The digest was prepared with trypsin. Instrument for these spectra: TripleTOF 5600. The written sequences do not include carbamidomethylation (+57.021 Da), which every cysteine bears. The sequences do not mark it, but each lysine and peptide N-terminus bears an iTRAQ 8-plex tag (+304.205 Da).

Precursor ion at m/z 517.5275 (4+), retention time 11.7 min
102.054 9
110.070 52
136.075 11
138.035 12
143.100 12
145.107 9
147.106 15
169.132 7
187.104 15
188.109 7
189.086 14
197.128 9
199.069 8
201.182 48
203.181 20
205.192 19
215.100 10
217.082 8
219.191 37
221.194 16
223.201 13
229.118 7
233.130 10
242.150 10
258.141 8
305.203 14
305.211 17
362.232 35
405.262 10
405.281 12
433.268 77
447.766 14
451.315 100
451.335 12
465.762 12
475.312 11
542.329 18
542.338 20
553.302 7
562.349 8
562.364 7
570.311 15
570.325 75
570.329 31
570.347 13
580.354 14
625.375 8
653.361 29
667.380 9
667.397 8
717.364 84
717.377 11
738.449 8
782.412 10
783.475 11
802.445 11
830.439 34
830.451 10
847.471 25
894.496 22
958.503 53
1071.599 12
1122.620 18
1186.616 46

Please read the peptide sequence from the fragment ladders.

With a charge of 4+, the precursor at m/z 517.5275 amounts to 2066.081 Da as a neutral molecule.

y series, read from the C-terminus, beginning at water plus a proton (19.018):
y1 451.315: +432.297 = K(+304.21)
y2 580.354: +129.039 = E
y3 667.397: +87.043 = S
y4 782.412: +115.015 = D
From the final y ion to the full peptide (MH+): 1284.68 = an unassigned stretch

b series, N-terminal end first, starting from the mass of a proton (1.007):
b1 362.232: +361.225 = G with the terminal +304.21
b2 433.268: +71.036 = A
b3 570.329: +137.061 = H
b4 717.364: +147.035 = M(+15.99)
b5 830.451: +113.087 = L/I
b6 958.503: +128.052 = Q
b7 1071.599: +113.096 = L/I
b8 1186.616: +115.017 = D

Joining the ladders at b 1186.616 and y 782.412: 99.07 = V

Calculated mass 2066.093 Da; matched peptide GAHM(+15.99)LQIDVDSEK. Telling L from I takes more than these masses.

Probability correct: 99%
Annotation:
451.315: y1
580.354: y2
667.397: y3
782.412: y4
362.232: b1
433.268: b2
570.329: b3
717.364: b4
830.451: b5
958.503: b6
1071.599: b7
1186.616: b8
562.349: y2-H2O
653.361: b4-CH4SO
1122.620: b8-CH4SO
405.281: a2
542.338: a3
189.086: internal SE-CO
199.069: internal SE-H2O
215.100: internal DV
217.082: internal SE
229.118: internal ID
242.150: internal LQ
102.054: Imm-E
110.070: Imm-H
305.211: whole tag